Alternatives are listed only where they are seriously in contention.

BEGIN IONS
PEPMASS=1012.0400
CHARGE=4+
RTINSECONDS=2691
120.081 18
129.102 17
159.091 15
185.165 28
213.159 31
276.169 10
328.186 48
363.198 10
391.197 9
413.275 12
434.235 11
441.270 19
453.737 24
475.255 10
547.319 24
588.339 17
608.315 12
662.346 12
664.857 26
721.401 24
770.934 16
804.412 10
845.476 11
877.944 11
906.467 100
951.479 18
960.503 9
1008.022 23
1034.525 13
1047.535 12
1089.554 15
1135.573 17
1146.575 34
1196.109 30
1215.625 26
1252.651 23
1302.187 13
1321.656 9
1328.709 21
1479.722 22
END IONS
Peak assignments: y2 +TR = 276.169, y3 +S = 363.198, y4 +A = 434.235, y5 +L = 547.319, y6 +D = 662.346, y8 +PF = 906.467, y8^2 = 453.737, y9 +Q = 1034.525, y10 +T = 1135.573, y11 +W = 1321.656, y13 +GT = 1479.722, y14^2 +K = 804.412, y15^2 +F = 877.944, y16^2 +F = 951.479, y17^2 +I = 1008.022, y18^2 +Y = 1089.554, y19^2 +N = 1146.575, y20^2 +V = 1196.109, y21^2 +L = 1252.651, y22^2 +V = 1302.187, b2 +IV = 213.159, b3 +D = 328.186, b4 +L = 441.270, b5 +F = 588.339, b8 +SGL = 845.476, b9 +D = 960.503, b10 +S = 1047.535, b12 +PA = 1215.625, b13 +I = 1328.709, a2 = 185.165, a4 = 413.275, NYI internal = 391.197, VDLF internal = 475.255, F immonium = 120.081, W immonium = 159.091
Suggested sequence: IVDLFSGLDSPAILVLVNYIFFKGTWTQPFDLASTR via the M+1 peak
Conf.: strong, 90%
Chemical formula: C193H291N43O52; Intensity explained: 88%; Measured neutral mass: 4044.131 Da (M+1 peak); Residues whose order the peaks leave open: I1-V2, S6-L8, P11-A12, G24-T25, P29-F30, T35-R36

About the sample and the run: Source species: Homo sapiens. Sample details: material: blood plasma; clinical group: obesity; extract: undepleted plasma digest. Proteins were proteolysed with trypsin. Fragmentation = HCD.